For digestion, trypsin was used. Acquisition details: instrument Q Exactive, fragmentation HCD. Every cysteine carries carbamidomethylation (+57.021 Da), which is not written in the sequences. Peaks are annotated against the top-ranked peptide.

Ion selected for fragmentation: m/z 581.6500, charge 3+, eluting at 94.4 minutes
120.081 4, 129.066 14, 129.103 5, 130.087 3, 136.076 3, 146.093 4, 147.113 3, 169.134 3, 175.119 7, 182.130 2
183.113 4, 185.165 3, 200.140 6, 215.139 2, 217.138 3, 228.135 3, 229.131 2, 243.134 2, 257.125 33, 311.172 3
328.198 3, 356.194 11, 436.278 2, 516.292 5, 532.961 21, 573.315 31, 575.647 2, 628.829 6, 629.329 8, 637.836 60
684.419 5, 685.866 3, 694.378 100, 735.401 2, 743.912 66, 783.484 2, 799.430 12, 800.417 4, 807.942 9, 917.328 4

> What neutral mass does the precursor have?
1741.928 Da = 3 × (m/z − 1.00728).

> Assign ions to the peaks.
mz,ion
129.07,b2
175.12,y1
200.14,int QV-CO
215.14,int IE-CO
228.14,int QV
229.13,a3
243.13,int IE
257.13,b3
328.20,a4
356.19,b4
436.28,y8 2+
516.29,y9 2+
573.32,y10 2+
575.65,precursor-H2O 3+
628.83,y11-H2O 2+
629.33,y11-NH3 2+
637.84,y11 2+
684.42,y6-NH3
685.87,y12-NH3 2+
694.38,y12 2+
735.40,y13-NH3 2+
743.91,y13 2+
783.48,y7-NH3
799.43,y14-NH3 2+
807.94,y14 2+

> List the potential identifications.
GAQVIENCAVTGIRVR - 99%

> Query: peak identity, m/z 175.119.
m/z 175.119 is labelled y1, which refers to the last residue (R), charge 1+.